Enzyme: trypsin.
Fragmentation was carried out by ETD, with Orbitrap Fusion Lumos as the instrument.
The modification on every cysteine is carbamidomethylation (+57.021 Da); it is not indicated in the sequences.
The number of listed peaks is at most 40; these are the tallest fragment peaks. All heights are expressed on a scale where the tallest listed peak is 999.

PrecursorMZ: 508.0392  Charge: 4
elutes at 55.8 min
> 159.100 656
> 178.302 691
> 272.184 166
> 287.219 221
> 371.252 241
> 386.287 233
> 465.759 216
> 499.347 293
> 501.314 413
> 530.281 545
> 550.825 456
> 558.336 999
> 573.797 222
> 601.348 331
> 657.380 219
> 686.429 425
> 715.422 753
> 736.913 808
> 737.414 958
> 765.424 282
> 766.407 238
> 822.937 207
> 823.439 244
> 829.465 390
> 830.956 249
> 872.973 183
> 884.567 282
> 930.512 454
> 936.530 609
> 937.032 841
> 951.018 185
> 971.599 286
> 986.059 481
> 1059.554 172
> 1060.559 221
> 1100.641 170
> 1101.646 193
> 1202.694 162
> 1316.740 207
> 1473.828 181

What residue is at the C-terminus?
Residue: arginine (R).

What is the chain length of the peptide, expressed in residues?
The peptide is 18 residues long.

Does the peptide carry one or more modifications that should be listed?
No modifications to list.

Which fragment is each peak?
159.100 z1 | 272.184 z2 | 371.252 z3 | 499.347 z4 | 715.422 z6 | 829.465 z7 | 930.512 z8 | 465.759 z8^2 | 1059.554 z9 | 530.281 z9^2 | 573.797 z10^2 | 736.913 z13^2 | 765.424 z14^2 | 822.937 z15^2 | 287.219 c2 | 386.287 c3 | 501.314 c4 | 558.336 c5 | 686.429 c6 | 884.567 c8 | 971.599 c9 | 1100.641 c10 | 550.825 c10^2 | 601.348 c11^2 | 766.407 c14^2 | 936.530 c17^2 | 1060.559 z9+1 | 1473.828 z13+1 | 737.414 z13^2 iso1 | 823.439 z15^2 iso1 | 937.032 c17^2 iso1 | 1101.646 c10 iso1

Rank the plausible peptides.
RIVDGKVVSETNDTKVLR
Probability correct: 99%

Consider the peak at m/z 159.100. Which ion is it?
m/z 159.100 represents z1, namely the last residue (R), charge 1+.